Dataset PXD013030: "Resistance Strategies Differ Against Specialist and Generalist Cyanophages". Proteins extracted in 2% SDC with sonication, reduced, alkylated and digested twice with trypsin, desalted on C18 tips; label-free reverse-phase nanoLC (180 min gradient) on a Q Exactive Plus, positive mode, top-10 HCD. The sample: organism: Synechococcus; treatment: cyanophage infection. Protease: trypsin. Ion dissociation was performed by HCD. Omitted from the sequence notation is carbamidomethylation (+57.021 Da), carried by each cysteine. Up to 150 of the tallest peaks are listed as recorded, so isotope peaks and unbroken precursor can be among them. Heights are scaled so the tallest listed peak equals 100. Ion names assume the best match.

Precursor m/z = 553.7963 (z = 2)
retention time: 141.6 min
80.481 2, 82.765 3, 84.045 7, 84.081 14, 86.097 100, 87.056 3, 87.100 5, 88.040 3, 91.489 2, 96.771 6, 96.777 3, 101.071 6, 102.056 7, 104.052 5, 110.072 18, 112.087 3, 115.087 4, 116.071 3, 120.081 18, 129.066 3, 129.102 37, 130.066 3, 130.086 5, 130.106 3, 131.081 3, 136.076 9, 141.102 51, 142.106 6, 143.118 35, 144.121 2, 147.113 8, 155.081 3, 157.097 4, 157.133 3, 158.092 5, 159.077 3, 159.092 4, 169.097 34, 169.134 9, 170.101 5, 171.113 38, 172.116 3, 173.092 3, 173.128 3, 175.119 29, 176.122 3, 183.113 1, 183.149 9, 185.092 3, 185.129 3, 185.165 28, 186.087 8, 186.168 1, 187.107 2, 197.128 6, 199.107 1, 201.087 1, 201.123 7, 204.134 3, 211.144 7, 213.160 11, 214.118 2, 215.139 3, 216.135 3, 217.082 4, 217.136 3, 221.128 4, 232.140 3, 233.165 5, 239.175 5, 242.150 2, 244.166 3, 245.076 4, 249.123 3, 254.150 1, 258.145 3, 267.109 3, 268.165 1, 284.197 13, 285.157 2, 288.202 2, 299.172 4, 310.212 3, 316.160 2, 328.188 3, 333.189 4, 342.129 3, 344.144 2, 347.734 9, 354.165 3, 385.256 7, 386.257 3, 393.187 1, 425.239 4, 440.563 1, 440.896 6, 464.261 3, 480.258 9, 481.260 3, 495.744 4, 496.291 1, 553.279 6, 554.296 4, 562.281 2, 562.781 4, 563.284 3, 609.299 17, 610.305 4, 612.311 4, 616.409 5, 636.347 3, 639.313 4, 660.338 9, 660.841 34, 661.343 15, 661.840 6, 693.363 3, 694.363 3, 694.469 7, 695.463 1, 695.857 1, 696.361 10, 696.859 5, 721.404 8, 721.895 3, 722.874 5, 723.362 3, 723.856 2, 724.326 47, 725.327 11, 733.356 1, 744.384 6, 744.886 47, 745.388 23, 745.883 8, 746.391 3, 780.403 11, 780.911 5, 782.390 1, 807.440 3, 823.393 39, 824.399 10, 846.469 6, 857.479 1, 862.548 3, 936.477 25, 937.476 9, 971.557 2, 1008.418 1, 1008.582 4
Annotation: 84.05 [imm(E-H2O)], 86.10 [imm(L/I)], 87.10 [imm(L/I) iso1], 88.04 [imm(D)], 102.06 [imm(E)], 112.09 [imm(R-NH3)], 120.08 [imm(F)], 143.12 [a2+], 144.12 [a2+ iso1], 158.09 [y1-NH3+], 171.11 [b2+], 172.12 [b2+ iso1], 175.12 [y1+], 176.12 [y1+ iso1], 232.14 [y2+], 284.20 [b3+], 316.16 [y3-NH3+], 328.19 [int(IVD)], 333.19 [y3+], 344.14 [int(VDE)], 480.26 [y4+], 481.26 [y4+ iso1], 609.30 [y5+], 610.31 [y5+ iso1], 724.33 [y6+], 725.33 [y6+ iso1], 823.39 [y7+], 824.40 [y7+ iso1], 936.48 [y8+], 937.48 [y8+ iso1]
Assignment: AVIVDEFTGR
Confidence: 99%
Elemental formula: C49H79N13O16 | Mass error: +1.1 ppm | Bond coverage: 8 of 9 | Precursor neutral mass: 1105.578 Da | Specificity: one end was not made by the enzyme